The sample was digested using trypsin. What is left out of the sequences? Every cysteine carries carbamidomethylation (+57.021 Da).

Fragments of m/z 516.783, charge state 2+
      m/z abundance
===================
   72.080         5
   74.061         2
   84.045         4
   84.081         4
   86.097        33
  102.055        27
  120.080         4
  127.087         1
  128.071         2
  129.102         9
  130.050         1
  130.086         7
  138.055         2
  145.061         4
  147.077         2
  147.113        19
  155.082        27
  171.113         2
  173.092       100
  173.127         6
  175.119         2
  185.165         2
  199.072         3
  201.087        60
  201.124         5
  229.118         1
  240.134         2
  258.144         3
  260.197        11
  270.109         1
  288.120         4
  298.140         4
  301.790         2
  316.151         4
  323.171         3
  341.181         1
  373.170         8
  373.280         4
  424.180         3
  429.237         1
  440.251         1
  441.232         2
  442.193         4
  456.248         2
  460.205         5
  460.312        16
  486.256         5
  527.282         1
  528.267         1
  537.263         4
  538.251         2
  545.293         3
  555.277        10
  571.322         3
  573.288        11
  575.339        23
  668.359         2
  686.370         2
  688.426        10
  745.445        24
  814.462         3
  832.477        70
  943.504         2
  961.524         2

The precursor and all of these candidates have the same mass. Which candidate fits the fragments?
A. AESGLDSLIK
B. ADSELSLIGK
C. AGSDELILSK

A, which is AESGLDSLIK. b and y ions matched: 11 for A, 2 for B and 3 for C.

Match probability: 0.99
Ions assigned: 147.113 is y1 +K, 260.197 is y2 +I, 373.280 is y3 +L, 460.312 is y4 +S, 575.339 is y5 +D, 688.426 is y6 +L, 745.445 is y7 +G, 832.477 is y8 +S, 961.524 is y9 +E, 201.087 is b2 +AE, 288.120 is b3 +S, 129.102 is y1-18, 130.086 is y1-17, 814.462 is y8-18, 943.504 is y9-18, 270.109 is b3-18, 173.092 is a2, 145.061 is internal SG, 171.113 is internal GL, 173.127 is internal SL-28, 201.124 is internal SL, 229.118 is internal LD, 240.134 is internal SGL-18, 258.144 is internal SGL, 298.140 is internal LDS-18, 316.151 is internal LDS, 373.170 is internal SGLD, 429.237 is internal LDSL, 84.045 is immonium E-18, 84.081 is immonium K-17, 86.097 is immonium L/I, 102.055 is immonium E